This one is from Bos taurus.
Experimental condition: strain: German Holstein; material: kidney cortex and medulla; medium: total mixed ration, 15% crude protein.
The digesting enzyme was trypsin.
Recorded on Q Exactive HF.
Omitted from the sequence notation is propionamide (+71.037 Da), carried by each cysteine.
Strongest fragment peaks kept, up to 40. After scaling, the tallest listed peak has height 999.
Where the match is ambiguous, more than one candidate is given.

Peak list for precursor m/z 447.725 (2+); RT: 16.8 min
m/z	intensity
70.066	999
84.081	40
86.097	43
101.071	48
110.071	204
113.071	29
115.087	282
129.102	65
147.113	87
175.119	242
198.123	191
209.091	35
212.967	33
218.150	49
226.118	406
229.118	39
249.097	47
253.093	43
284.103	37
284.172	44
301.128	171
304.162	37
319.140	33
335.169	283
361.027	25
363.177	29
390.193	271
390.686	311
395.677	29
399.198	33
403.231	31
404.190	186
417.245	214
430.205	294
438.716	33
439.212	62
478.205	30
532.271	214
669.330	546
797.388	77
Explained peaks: y1 = 175.119; y2 = 304.162; y3 = 417.245; y4 = 532.271; y5 = 669.330; y5(2+) = 335.169; y6 = 797.388; y6(2+) = 399.198; b2 = 226.118; b3 = 363.177; b4 = 478.205; y6-H2O(2+) = 390.193; y6-NH3(2+) = 390.686; b2-NH3 = 209.091; a2 = 198.123; precursor-H2O(2+) = 438.716; precursor-NH3(2+) = 439.212; int(DL) = 229.118; int(HD) = 253.093; immonium P = 70.066; immonium L/I = 86.097; immonium Q = 101.071; immonium H = 110.071
Candidates, best first:
* PQHDLER | 0.99
Modified residues: none
Monoisotopic mass: 893.4355 Da
Matched intensity: 75%
Bond coverage: 6 of 6
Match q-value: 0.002
Taxon: Bos taurus
Precursor neutral mass: 893.435 Da
Termini: one end was not made by the enzyme